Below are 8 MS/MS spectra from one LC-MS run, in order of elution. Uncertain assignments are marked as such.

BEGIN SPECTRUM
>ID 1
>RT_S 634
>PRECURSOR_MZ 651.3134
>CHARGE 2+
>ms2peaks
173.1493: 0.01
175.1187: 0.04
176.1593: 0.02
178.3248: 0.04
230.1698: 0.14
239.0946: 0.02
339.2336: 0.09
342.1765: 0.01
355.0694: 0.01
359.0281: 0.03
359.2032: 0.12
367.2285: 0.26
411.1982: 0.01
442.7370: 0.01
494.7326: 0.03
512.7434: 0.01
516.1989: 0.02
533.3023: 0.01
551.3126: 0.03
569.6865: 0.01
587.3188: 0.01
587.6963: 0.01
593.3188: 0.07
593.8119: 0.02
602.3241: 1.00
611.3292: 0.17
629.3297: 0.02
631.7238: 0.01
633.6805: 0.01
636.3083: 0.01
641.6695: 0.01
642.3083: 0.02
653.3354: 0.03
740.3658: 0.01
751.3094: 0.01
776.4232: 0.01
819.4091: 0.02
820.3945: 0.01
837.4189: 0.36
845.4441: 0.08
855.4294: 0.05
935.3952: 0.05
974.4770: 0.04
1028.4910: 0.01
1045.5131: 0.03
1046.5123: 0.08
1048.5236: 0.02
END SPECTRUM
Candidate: [+229.1629]-HPSPQS[+79.9663]PSR
Confidence in the match: 0.99
Not ruled out: none found
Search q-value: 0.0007; Neutral mass: 1300.612 Da; Residues whose order the peaks leave open: P2-S3, P4-Q5, P7-S8
Assignments: {"precursor-H3PO4++": 602.3241, "y(8)-H3PO4": 837.4189, "b(1)": 367.2285, "tag ion": 230.1698, "y(3)": 359.2032, "a(1)": 339.2336, "b(6)-H3PO4": 845.4441, "y(8)": 935.3952, "y(1)": 175.1187, "b(3)": 551.3126, "y(6)-H3PO4": 653.3354, "precursor-H2O++": 642.3083, "b(3)-H2O": 533.3023, "b(5)": 776.4232, "y(6)": 751.3094, "y(3)-NH3": 342.1765, "y(7)-H3PO4": 740.3658}

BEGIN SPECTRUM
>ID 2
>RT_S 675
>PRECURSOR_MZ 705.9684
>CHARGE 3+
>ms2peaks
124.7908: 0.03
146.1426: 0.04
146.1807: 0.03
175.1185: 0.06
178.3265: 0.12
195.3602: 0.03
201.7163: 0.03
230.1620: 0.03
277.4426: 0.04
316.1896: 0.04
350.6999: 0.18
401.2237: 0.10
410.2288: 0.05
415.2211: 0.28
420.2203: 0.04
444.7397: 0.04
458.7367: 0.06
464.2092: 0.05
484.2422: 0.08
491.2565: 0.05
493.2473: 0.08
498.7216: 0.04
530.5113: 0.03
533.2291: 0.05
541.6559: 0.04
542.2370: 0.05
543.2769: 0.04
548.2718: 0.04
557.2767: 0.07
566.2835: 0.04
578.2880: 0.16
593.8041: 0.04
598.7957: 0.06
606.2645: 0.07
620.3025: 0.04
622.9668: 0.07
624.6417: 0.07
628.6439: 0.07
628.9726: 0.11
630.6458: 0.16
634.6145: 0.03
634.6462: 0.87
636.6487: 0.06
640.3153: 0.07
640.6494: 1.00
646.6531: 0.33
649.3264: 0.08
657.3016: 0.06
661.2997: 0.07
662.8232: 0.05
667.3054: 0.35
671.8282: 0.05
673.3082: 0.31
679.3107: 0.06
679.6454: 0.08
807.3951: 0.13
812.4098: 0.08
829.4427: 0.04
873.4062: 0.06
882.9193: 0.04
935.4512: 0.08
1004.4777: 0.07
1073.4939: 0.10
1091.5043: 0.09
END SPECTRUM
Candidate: [+229.1629]-SRTGS[+79.9663]ESS[+79.9663]QTGASATSGR
Confidence in the match: 0.70
Not ruled out: [+229.1629]-SRTGS[+79.9663]ES[+79.9663]SQTGASATSGR [0.15]; [+229.1629]-S[+79.9663]RTGSESS[+79.9663]QTGASATSGR [0.10]
Positional isomers that this scan does not fully resolve.
Neutral mass: 2114.883 Da
Assignments (top candidate): {"precursor-H3PO4+++": 673.3082, "b(6)-H3PO4++": 415.2211, "b(5)-H3PO4++": 350.6999, "y(6)": 578.2880, "y(9)": 807.3951, "y(12)-H3PO4": 1091.5043, "y(10)": 935.4512, "y(7)": 649.3264, "b(9)-H3PO4++": 606.2645, "y(11)-H3PO4": 1004.4777, "b(7)-H3PO4++": 458.7367, "y(1)": 175.1185, "y(5)": 491.2565, "b(8)-H3PO4++": 542.2370, "b(6)++": 464.2092, "b(7)-H2O++": 498.7216, "y(4)": 420.2203, "b(6)-H3PO4": 829.4427, "b(4)++": 316.1896}

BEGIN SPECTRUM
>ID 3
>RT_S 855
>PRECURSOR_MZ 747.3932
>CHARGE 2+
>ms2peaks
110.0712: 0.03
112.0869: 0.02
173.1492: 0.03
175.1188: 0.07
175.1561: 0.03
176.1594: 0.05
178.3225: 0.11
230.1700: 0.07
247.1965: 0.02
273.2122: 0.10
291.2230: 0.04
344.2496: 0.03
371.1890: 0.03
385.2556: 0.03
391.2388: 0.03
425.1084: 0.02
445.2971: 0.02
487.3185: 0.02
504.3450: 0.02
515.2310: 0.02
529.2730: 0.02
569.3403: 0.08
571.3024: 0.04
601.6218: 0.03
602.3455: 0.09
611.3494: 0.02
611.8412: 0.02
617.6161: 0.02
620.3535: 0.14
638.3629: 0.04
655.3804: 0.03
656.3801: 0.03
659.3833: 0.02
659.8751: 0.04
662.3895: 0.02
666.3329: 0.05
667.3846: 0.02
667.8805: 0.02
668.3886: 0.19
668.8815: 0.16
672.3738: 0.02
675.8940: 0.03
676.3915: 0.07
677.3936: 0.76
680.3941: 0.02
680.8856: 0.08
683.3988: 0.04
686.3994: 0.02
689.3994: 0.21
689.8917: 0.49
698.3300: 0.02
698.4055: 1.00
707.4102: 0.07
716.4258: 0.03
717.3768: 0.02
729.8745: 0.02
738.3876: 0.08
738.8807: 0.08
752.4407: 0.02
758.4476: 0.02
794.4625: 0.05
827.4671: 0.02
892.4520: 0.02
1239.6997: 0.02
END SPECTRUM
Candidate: [+229.1629]-TRDRS[+79.9663]PSPLR
Confidence in the match: 0.95
Not ruled out: none found
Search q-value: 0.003; Neutral mass: 1492.772 Da; Residues whose order the peaks leave open: T1-R2, P6-S7, P8-L9
Assignments: {"precursor-H3PO4++": 698.4055, "b(3)": 602.3455, "y(5)": 569.3403, "precursor-NH3++": 738.8807, "precursor-H2O++": 738.3876, "y(1)": 175.1188, "tag ion": 230.1700, "y(7)-H3PO4": 794.4625, "y(6)-H3PO4": 638.3629, "y(3)": 385.2556, "b(9)-H3PO4++": 611.3494, "b(2)": 487.3185, "b(5)-H3PO4": 827.4671, "b(4)": 758.4476, "imm(R-NH3)": 112.0869}

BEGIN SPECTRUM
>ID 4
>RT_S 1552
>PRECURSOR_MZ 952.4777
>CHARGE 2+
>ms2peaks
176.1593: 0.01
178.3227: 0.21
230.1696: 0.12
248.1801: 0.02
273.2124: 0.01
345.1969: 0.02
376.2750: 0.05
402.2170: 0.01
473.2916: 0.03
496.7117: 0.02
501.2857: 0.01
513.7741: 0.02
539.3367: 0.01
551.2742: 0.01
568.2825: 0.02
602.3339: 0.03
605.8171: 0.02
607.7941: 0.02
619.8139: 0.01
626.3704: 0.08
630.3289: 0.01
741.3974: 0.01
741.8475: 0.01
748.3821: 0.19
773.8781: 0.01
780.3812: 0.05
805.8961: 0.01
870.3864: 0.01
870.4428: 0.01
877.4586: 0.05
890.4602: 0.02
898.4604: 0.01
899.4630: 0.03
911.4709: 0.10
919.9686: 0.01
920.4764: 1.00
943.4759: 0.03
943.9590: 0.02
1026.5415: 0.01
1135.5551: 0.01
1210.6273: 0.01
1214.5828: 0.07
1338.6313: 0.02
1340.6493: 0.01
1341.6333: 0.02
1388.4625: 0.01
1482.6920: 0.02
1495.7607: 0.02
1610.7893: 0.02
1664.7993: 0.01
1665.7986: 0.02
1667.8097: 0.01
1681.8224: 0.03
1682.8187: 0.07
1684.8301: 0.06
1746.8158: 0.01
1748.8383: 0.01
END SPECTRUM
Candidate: [+229.1629]-DGVEM[+15.9949]TREDSYK[+229.1629]
Confidence in the match: 0.90
Not ruled out: none found
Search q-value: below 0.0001; Neutral mass: 1902.941 Da; Residues whose order the peaks leave open: M5-T6
Assignments: {"precursor-CH4SO++": 920.4764, "y(11)-CH4SO++": 748.3821, "tag ion": 230.1696, "y(3)": 626.3704, "b(9)-CH4SO": 1214.5828, "y(11)++": 780.3812, "y(1)": 376.2750, "a(3)": 473.2916, "precursor-H2O++": 943.4759, "a(4)": 602.3339, "y(11)-CH4SO": 1495.7607, "b(1)": 345.1969, "precursor-NH3++": 943.9590, "y(6)++": 513.7741, "y(8)-CH4SO": 1210.6273, "y(4)": 741.3974, "b(4)": 630.3289, "y(6)": 1026.5415, "y(2)": 539.3367, "b(2)": 402.2170, "b(3)": 501.2857, "y(5)": 870.4428}

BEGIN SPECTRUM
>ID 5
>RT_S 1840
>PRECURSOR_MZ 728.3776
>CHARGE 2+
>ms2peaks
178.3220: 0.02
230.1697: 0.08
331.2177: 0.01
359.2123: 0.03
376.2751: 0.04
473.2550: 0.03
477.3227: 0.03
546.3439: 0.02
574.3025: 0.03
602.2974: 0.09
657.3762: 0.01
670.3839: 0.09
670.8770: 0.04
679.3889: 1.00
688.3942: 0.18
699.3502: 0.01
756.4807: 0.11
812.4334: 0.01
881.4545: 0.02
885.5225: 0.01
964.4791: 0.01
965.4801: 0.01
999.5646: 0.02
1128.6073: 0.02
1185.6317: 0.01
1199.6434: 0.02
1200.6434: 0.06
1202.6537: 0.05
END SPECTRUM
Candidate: [+229.1629]-ENEPLS[+79.9663]TK[+229.1629]
Confidence in the match: 0.98
Not ruled out: none found
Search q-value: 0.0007; Neutral mass: 1454.741 Da; Residues whose order the peaks leave open: none
Assignments: {"precursor-H3PO4++": 679.3889, "y(5)-H3PO4": 756.4807, "b(3)": 602.2974, "tag ion": 230.1697, "y(1)": 376.2751, "b(1)": 359.2123, "a(3)": 574.3025, "y(2)": 477.3227, "b(2)": 473.2550, "y(3)-H3PO4": 546.3439, "b(6)-H3PO4": 881.4545, "y(7)-H3PO4": 999.5646, "b(5)": 812.4334, "y(6)-H2O": 965.4801, "a(1)": 331.2177, "b(4)": 699.3502, "y(6)-H3PO4": 885.5225}

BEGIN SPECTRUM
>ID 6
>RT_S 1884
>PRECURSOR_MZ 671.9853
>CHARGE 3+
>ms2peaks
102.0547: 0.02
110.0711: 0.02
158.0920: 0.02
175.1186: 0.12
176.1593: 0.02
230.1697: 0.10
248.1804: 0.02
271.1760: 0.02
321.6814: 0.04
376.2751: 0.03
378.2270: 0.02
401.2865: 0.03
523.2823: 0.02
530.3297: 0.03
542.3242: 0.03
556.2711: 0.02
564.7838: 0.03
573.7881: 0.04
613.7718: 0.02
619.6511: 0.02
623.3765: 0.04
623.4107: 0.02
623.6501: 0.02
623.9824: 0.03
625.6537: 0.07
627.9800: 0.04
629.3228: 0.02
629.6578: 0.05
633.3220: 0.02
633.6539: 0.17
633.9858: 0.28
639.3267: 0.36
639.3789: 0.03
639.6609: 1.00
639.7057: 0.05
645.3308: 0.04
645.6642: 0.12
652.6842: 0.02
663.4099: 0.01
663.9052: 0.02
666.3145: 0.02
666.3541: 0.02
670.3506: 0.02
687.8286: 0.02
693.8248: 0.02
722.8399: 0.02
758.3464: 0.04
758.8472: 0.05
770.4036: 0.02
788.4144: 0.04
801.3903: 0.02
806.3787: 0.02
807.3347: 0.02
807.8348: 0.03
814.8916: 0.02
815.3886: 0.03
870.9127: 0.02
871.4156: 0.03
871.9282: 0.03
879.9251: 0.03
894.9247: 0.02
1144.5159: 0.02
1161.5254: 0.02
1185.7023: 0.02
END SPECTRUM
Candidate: [+229.1629]-RSS[+79.9663]GREEDEEELLR
Confidence in the match: 0.55
Not ruled out: [+229.1629]-RS[+79.9663]SGREEDEEELLR [0.45]
Positional isomers that this scan does not fully resolve.
Neutral mass: 2012.934 Da
Assignments (top candidate): {"precursor-H3PO4+++": 639.3267, "y(1)": 175.1186, "tag ion": 230.1697, "b(11)-H3PO4++ 13C": 758.8472, "b(11)-H3PO4++": 758.3464, "y(6)": 788.4144, "b(11)++ 13C": 807.8348, "b(8)-H3PO4++": 564.7838, "y(4)": 530.3297, "y(3)": 401.2865, "b(3)-H3PO4": 542.3242, "b(12)-H3PO4++ 13C": 815.3886, "b(10)-H3PO4++": 693.8248, "precursor-NH3+++": 666.3145, "b(12)-H3PO4++": 814.8916, "b(11)++": 807.3347, "b(8)++": 613.7718, "y(1)-NH3": 158.0920, "y(9)": 1161.5254, "y(11)++": 687.8286, "y(2)-NH3": 271.1760, "y(6)-H2O": 770.4036, "imm(E)": 102.0547, "b(5)-H3PO4++": 378.2270}

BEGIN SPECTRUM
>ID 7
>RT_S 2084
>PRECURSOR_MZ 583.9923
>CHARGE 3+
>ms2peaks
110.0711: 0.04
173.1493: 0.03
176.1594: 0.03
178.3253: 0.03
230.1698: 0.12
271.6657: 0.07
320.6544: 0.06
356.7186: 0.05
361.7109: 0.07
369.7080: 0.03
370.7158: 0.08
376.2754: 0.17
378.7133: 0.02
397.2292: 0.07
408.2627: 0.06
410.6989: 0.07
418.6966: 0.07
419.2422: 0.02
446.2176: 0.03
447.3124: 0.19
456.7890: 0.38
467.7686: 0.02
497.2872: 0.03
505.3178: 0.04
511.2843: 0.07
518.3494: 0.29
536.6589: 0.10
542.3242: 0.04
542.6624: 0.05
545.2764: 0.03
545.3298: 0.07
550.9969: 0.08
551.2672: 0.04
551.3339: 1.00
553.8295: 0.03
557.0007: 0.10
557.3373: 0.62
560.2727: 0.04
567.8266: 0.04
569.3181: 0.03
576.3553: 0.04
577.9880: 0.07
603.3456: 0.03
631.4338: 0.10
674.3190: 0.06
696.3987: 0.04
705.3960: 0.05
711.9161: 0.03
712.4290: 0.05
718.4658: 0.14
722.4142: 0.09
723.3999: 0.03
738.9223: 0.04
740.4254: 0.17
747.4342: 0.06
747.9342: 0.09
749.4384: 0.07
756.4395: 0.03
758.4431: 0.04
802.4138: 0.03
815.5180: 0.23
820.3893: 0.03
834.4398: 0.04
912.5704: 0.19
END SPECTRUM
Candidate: [+229.1629]-SRS[+79.9663]PTPPSIAAK[+229.1629]
Confidence in the match: 0.70
Not ruled out: [+229.1629]-S[+79.9663]RSPTPPSIAAK[+229.1629] [0.30]
Positional isomers that this scan does not fully resolve.
Neutral mass: 1748.955 Da
Assignments (top candidate): {"precursor-H3PO4+++": 551.3339, "y(7)++": 456.7890, "y(3)": 518.3494, "y(6)": 815.5180, "y(2)": 447.3124, "y(7)": 912.5704, "b(5)-H3PO4": 740.4254, "y(1)": 376.2754, "y(5)": 718.4658, "tag ion": 230.1698, "y(4)": 631.4338, "b(5)-H3PO4++": 370.7158, "b(5)-H2O++": 410.6989, "b(3)-H3PO4++": 271.6657, "precursor-H2O+++": 577.9880, "b(8)-H3PO4++": 511.2843, "y(6)++": 408.2627, "b(3)++": 320.6544, "b(8)-H2O++": 551.2672, "b(9)-H3PO4++": 567.8266, "b(3)-H3PO4": 542.3242, "b(8)++": 560.2727, "b(5)-H2O": 820.3893, "b(10)-H3PO4++": 603.3456, "b(6)-H3PO4++": 419.2422, "b(7)-H3PO4++": 467.7686}

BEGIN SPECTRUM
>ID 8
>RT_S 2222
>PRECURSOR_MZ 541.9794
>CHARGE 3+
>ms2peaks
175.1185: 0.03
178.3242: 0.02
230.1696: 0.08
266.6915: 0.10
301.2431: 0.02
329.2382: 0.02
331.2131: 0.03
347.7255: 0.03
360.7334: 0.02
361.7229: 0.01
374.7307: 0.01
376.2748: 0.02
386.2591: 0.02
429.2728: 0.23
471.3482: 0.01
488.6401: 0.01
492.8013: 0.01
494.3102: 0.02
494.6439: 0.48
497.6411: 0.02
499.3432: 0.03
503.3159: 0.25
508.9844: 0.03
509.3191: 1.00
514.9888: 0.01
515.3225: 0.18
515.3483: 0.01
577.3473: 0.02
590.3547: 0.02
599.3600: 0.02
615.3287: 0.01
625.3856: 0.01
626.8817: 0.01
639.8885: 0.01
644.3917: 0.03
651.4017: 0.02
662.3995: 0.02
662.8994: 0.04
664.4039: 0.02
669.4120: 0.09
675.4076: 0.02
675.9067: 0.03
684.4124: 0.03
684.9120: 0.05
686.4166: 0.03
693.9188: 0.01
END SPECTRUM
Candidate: [+229.1629]-VGITS[+79.9663]PVEK[+229.1629]R
Confidence in the match: 0.85
Not ruled out: [+229.1629]-VGIT[+79.9663]SPVEK[+229.1629]R [0.10]
Positional isomers that this scan does not fully resolve.
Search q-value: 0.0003; Neutral mass: 1622.916 Da; Residues whose order the peaks leave open: T4-S5, P6-V7
Assignments (top candidate): {"precursor-H3PO4+++": 509.3191, "y(5)++": 429.2728, "y(2)++": 266.6915, "b(5)-H3PO4": 669.4120, "tag ion": 230.1696, "b(3)": 499.3432, "y(3)-NH3": 644.3917, "y(3)++": 331.2131, "y(1)": 175.1185, "b(2)": 386.2591, "b(1)": 329.2382, "a(1)": 301.2431, "y(9)-H3PO4++": 599.3600, "a(3)": 471.3482, "y(2)-NH3": 515.3483}

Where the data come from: Origin (species): Mus musculus. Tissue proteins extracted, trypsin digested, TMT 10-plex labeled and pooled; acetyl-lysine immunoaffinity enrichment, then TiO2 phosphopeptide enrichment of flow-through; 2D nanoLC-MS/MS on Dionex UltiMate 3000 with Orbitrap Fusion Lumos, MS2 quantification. Conditions of this sample: strain: C57BL/6J; material: quadriceps muscle; extract: TiO2 phosphopeptide enrichment (acetyl-lysine flow-through); sex: female; mixed groups: young, aged, aged + Corylin, pooled reference. enzyme=trypsin. Mass spectrometer: Orbitrap Fusion Lumos.